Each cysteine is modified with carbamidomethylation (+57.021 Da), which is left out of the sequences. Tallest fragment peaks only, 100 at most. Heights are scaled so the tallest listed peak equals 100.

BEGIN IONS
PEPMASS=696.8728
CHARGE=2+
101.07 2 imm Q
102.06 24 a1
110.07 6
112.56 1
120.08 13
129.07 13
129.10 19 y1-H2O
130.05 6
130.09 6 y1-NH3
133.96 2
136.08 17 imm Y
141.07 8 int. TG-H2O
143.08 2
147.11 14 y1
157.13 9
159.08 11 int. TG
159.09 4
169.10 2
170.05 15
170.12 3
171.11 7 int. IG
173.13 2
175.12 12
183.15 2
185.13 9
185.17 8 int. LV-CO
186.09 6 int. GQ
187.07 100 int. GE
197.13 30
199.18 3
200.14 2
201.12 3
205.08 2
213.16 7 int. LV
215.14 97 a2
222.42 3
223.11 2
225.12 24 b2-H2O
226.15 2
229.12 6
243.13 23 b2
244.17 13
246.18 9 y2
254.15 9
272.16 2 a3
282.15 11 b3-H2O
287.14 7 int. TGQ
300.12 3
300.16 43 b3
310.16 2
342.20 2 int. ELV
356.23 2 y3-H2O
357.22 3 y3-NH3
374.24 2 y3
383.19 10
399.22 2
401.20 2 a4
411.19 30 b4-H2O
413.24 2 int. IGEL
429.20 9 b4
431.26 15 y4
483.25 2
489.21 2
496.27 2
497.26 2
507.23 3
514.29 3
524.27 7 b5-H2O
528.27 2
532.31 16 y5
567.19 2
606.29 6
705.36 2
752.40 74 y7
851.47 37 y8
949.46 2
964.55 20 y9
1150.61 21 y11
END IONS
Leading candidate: EIGELVGYTGQVK - secure
Calculated mass: 1391.7296 Da | Bond coverage: 10 of 12 | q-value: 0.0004 | From protein: Inorganic pyrophosphatase (SMACR_00229, A0A8S9A903) | Organism: Sordaria macrospora | Measured neutral mass: 1391.731 Da | Specificity: one end was not made by the enzyme | Order taken from the database: E1-I2, G7-Y8

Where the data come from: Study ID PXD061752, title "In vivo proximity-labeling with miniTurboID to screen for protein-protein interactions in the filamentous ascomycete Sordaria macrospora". The specimen is from Sordaria macrospora. Recorded for this sample: material: mycelium, biotin affinity-enriched proteins; medium: Biomalt maize medium. The protease used was trypsin. The instrument used was Q Exactive HF. These are deconvoluted peaks, so an ion of higher charge, the precursor included, can appear at its 1+ m/z.